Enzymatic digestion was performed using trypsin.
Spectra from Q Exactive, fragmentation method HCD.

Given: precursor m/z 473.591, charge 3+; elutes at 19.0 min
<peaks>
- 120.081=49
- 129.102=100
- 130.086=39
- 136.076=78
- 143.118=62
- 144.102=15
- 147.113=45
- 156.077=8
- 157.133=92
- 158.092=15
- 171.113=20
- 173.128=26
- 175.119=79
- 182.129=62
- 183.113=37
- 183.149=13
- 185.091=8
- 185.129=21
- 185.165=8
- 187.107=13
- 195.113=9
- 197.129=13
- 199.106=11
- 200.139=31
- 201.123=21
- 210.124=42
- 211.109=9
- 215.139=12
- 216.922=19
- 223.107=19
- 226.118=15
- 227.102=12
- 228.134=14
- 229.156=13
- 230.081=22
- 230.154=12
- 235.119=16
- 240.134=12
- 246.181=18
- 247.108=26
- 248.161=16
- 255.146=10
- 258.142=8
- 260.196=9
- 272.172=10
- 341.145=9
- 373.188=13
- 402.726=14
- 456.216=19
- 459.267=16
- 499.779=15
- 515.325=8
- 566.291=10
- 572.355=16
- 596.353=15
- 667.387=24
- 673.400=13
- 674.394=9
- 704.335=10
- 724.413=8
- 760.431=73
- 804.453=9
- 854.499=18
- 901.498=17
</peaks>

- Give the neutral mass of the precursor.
  First m/z − 1.00728, then × 3: 1417.751 Da.

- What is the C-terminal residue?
  R = arginine.

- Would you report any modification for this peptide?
  No, none to report.

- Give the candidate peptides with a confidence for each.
  #1 GLSYPPHAGPGPLR: very strong, 98%

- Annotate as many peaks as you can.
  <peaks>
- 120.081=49 ?
- 129.102=100 ?
- 130.086=39 ?
- 136.076=78 immonium Y
- 143.118=62 a2
- 144.102=15 ?
- 147.113=45 ?
- 156.077=8 ?
- 157.133=92 ?
- 158.092=15 y1-NH3
- 171.113=20 b2
- 173.128=26 ?
- 175.119=79 y1
- 182.129=62 ?
- 183.113=37 ?
- 183.149=13 ?
- 185.091=8 ?
- 185.129=21 ?
- 185.165=8 ?
- 187.107=13 ?
- 195.113=9 ?
- 197.129=13 ?
- 199.106=11 ?
- 200.139=31 ?
- 201.123=21 ?
- 210.124=42 ?
- 211.109=9 ?
- 215.139=12 ?
- 216.922=19 ?
- 223.107=19 ?
- 226.118=15 internal AGP
- 227.102=12 ?
- 228.134=14 ?
- 229.156=13 ?
- 230.081=22 ?
- 230.154=12 ?
- 235.119=16 ?
- 240.134=12 b3-H2O
- 246.181=18 ?
- 247.108=26 ?
- 248.161=16 ?
- 255.146=10 ?
- 258.142=8 b3
- 260.196=9 ?
- 272.172=10 ?
- 341.145=9 ?
- 373.188=13 ?
- 402.726=14 y8++
- 456.216=19 ?
- 459.267=16 ?
- 499.779=15 y10++
- 515.325=8 ?
- 566.291=10 ?
- 572.355=16 ?
- 596.353=15 y6
- 667.387=24 y7
- 673.400=13 ?
- 674.394=9 ?
- 704.335=10 ?
- 724.413=8 ?
- 760.431=73 ?
- 804.453=9 y8
- 854.499=18 ?
- 901.498=17 y9
</peaks>

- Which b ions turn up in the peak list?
  b2 and b3.

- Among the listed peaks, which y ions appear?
  y1, y6, y7, y8, y9 and y10.

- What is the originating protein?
  LEM domain-containing protein 2 (Lemd2, Q6DVA0), residues 128 to 141.